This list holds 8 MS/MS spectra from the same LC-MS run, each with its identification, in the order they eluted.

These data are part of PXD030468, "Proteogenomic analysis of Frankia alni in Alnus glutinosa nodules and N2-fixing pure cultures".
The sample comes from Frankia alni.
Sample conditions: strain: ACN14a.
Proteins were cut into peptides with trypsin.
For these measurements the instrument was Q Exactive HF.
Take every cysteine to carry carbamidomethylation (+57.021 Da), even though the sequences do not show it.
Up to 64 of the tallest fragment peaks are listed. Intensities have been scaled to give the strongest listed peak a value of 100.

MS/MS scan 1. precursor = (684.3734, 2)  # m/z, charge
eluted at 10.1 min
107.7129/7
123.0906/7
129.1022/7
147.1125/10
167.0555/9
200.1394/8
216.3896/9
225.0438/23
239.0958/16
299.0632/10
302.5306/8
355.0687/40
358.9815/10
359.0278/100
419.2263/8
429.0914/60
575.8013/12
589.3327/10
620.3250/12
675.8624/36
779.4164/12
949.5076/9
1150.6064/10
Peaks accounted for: {"147.11": "y(1) +K", "419.23": "y(4) +SNA", "589.33": "y(6) +AV", "620.33": "y(11)²⁺", "779.42": "b(6)", "949.51": "b(8) +AV", "1150.61": "b(10) +SN", "575.80": "b(10)²⁺", "129.10": "y(1)-H2O", "200.14": "y(2)-H2O", "675.86": "prec-NH3²⁺"}
Top hit: KHRIEDAVSNAK
How sure: 90%
Also possible: none

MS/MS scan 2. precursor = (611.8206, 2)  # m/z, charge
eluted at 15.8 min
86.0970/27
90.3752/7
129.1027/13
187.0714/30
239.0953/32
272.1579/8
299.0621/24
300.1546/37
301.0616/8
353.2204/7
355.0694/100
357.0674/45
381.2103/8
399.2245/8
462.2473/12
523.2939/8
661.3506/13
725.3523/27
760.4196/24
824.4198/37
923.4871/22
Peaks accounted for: {"523.29": "y(4)", "725.35": "y(6) +SD", "824.42": "y(7) +V", "923.49": "y(8) +V", "462.25": "y(8)²⁺", "187.07": "b(2) +EG", "300.15": "b(3) +L", "399.22": "b(4) +V", "129.10": "y(1)-H2O", "661.35": "y(6)-CH4SO", "760.42": "y(7)-CH4SO", "381.21": "b(4)-H2O", "272.16": "a(3)", "86.10": "immonium L/I"}
Top hit: EGLVVSDKM(ox)TK
How sure: 99%
Also possible: none
Protein match: Small ribosomal subunit protein uS17 (rpsQ, Q0RRR2) | Protein positions: 31-41

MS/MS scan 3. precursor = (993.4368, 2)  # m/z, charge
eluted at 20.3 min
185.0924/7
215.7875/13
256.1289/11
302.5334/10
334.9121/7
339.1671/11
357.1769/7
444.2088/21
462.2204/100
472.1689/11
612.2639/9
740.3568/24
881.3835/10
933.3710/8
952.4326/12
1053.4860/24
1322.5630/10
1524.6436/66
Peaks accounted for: {"462.22": "y(5)", "933.37": "y(10)", "185.09": "b(2) +SP", "612.26": "b(7)", "740.36": "b(8) +K", "952.43": "b(10) +PD", "1053.49": "b(11) +T", "1322.56": "b(14) +PGD", "1524.64": "b(16) +SD", "444.21": "y(5)-H2O", "881.38": "b(19)-H2O²⁺", "256.13": "internal GPT", "357.18": "internal PGTT", "472.17": "internal PGDSD"}
Top hit: SPGGPTDKPDTPGDSDPGTTS
How sure: 90%
Also possible: none
Protein match: Hydrolase (FRAAL6032, Q0RD18) | Protein positions: 456-476

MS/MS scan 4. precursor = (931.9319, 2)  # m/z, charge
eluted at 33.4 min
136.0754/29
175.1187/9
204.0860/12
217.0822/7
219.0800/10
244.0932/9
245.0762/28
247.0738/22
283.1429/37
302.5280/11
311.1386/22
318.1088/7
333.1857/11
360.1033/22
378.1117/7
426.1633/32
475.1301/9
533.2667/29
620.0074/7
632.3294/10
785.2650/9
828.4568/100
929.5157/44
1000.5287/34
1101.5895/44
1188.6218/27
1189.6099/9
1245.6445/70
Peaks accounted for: {"175.12": "y(1) +R", "333.19": "y(3) +SA", "533.27": "y(5) +AE", "632.33": "y(6) +V", "828.46": "y(8) +PV", "929.52": "y(9) +T", "1000.53": "y(10) +A", "1101.59": "y(11) +T", "1188.62": "y(12) +S", "1245.64": "y(13) +G", "247.07": "b(2) +DM", "318.11": "b(3) +A", "219.08": "a(2)", "217.08": "internal ES", "244.09": "internal DQ"}
Top hit: DMAGDQGSTATPVVAESAR
How sure: 99%
Also possible: none
Protein match: Molybdenum binding protein (modA, Q0RC93) | Protein positions: 52-70

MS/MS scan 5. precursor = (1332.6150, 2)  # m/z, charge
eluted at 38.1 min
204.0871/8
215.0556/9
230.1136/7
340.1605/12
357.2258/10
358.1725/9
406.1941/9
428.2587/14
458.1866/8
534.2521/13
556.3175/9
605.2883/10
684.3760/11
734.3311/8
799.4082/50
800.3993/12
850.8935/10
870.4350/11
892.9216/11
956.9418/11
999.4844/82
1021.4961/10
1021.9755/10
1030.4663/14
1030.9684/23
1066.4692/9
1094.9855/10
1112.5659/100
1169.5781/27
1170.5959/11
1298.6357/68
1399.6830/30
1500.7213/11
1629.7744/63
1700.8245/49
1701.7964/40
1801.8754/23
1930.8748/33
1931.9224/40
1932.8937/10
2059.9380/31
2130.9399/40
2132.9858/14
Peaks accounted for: {"406.19": "y(5)", "534.25": "y(7) +GA", "605.29": "y(8) +A", "734.33": "y(9) +E", "357.23": "b(3) +RTV", "428.26": "b(4) +A", "556.32": "b(5) +Q", "684.38": "b(6) +Q", "799.41": "b(7) +D", "870.44": "b(8) +A", "999.48": "b(9) +E", "1112.57": "b(10) +L", "1169.58": "b(11) +G", "1298.64": "b(12) +E", "1399.68": "b(13) +T", "1500.72": "b(14) +T", "1629.77": "b(15) +E", "1700.82": "b(16) +A", "850.89": "b(16)²⁺", "1801.88": "b(17) +T", "1930.87": "b(18) +E", "2059.94": "b(19) +E", "1030.47": "b(19)²⁺", "2130.94": "b(20) +A", "230.11": "y(3)-H2O", "892.92": "b(17)-NH3²⁺", "956.94": "b(18)-H2O²⁺", "1021.98": "b(19)-NH3²⁺", "1030.97": "b(19)²⁺ 13C"}
Top hit: RTVAQQDAELGETTEATEEAGAASASA
How sure: 99%
Also possible: none
Protein match: Large ribosomal subunit protein bL25 (rplY, Q0RCD5) | Protein positions: 193-219

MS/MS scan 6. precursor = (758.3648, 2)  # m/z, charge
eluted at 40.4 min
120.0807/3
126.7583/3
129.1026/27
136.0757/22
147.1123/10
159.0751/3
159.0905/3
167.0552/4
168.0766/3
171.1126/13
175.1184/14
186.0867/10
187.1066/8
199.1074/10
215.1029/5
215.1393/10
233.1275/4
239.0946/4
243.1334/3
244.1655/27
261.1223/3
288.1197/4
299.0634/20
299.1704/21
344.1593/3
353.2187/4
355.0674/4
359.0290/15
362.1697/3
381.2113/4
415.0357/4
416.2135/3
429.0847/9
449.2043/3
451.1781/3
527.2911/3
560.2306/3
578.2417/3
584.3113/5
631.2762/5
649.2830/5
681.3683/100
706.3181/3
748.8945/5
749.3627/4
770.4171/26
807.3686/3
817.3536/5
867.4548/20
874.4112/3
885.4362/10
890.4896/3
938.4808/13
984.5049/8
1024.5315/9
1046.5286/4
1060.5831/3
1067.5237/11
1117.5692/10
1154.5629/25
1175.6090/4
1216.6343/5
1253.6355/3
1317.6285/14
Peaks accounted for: {"175.12": "y(1) +R", "527.29": "y(5)", "584.31": "y(6) +G", "681.37": "y(7) +P", "867.45": "y(8) +W", "938.48": "y(9) +A", "1067.52": "y(10) +E", "1154.56": "y(11) +S", "1317.63": "y(12) +Y", "199.11": "b(2) +TP", "362.17": "b(3) +Y", "449.20": "b(4) +S", "578.24": "b(5) +E", "649.28": "b(6) +A", "344.16": "b(3)-H2O", "560.23": "b(5)-H2O", "631.28": "b(6)-H2O", "817.35": "b(7)-H2O", "171.11": "a(2)", "749.36": "prec-H2O²⁺", "233.13": "internal PY-CO", "261.12": "internal PY", "288.12": "internal SEA", "451.18": "internal YSEA", "136.08": "immonium Y", "159.09": "immonium W"}
Top hit: TPYSEAWPGPSPAR
How sure: 99%
Also possible: none
Protein match: Carnitine O-acetyltransferase (FRAAL1805, Q0RPS4) | Protein positions: 180-193

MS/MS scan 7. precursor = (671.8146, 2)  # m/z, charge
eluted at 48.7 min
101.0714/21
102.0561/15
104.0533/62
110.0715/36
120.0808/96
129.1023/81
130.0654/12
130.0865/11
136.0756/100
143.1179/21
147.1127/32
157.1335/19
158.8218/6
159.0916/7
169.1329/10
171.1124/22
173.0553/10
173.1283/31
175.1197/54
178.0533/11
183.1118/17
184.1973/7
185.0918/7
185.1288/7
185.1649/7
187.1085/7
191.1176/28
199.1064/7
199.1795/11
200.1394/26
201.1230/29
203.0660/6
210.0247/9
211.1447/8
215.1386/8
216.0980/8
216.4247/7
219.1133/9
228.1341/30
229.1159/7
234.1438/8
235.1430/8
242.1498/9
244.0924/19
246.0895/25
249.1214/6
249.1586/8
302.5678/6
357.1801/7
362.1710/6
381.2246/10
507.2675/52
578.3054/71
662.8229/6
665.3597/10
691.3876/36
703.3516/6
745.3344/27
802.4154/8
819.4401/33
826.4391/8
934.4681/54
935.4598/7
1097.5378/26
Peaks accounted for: {"175.12": "y(1) +R", "507.27": "y(5)", "578.31": "y(6) +A", "691.39": "y(7) +L", "819.44": "y(8) +Q", "934.47": "y(9) +D", "1097.54": "y(10) +Y", "246.09": "b(3) +GGM", "802.42": "y(8)-NH3", "157.13": "internal LA-CO", "185.13": "internal LA", "191.12": "internal FA-CO", "216.10": "internal DQ-CO", "219.11": "internal FA", "242.15": "internal QL", "244.09": "internal DQ", "101.07": "immonium Q", "104.05": "immonium M", "120.08": "immonium F", "136.08": "immonium Y"}
Top hit: GGMYDQLAGGFAR
How sure: 99%
Also possible: none
Protein match: Spermatogenesis-associated protein 20-like TRX domain-containing protein (FRAAL6208, Q0RCJ3) | Protein positions: 251-263

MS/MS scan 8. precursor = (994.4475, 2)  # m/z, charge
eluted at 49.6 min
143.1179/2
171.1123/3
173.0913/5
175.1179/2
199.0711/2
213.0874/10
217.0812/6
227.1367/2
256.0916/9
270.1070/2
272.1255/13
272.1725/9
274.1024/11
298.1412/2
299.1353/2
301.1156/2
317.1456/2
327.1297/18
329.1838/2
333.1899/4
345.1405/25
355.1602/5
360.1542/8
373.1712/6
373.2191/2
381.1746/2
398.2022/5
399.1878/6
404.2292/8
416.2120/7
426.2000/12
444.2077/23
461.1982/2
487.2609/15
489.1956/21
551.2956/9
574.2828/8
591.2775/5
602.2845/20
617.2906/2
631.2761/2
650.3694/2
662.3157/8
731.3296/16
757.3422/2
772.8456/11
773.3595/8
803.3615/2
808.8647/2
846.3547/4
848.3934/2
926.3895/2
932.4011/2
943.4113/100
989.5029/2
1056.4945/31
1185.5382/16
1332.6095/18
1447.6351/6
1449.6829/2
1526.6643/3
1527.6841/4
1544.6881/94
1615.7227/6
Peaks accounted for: {"175.12": "y(1) +R", "272.17": "y(2) +P", "373.22": "y(3) +T", "487.26": "y(4) +N", "602.28": "y(5) +D", "731.33": "y(6) +E", "846.35": "y(7) +D", "943.41": "y(8) +P", "1056.49": "y(9) +L", "1185.54": "y(10) +E", "1332.61": "y(11) +F", "1447.64": "y(12) +D", "1544.69": "y(13) +P", "772.85": "y(13)²⁺", "1615.72": "y(14) +A", "272.13": "b(3) +VGD", "373.17": "b(4) +T", "444.21": "b(5) +A", "803.36": "b(8) +PDF", "932.40": "b(9) +E", "926.39": "y(8)-NH3", "1526.66": "y(13)-H2O", "355.16": "b(4)-H2O", "426.20": "b(5)-H2O", "416.21": "a(5)", "173.09": "internal TA", "199.07": "internal DT-H2O", "213.09": "internal PD", "217.08": "internal DT", "256.09": "internal GDT-H2O", "274.10": "internal GDT", "345.14": "internal GDTA", "360.15": "internal PDF", "489.20": "internal PDFE"}
Top hit: VGDTAPDFELPDEDNTPR
How sure: 99%
Also possible: none
Protein match: thioredoxin-dependent peroxiredoxin (bcp, Q0RHE5) | Protein positions: 16-33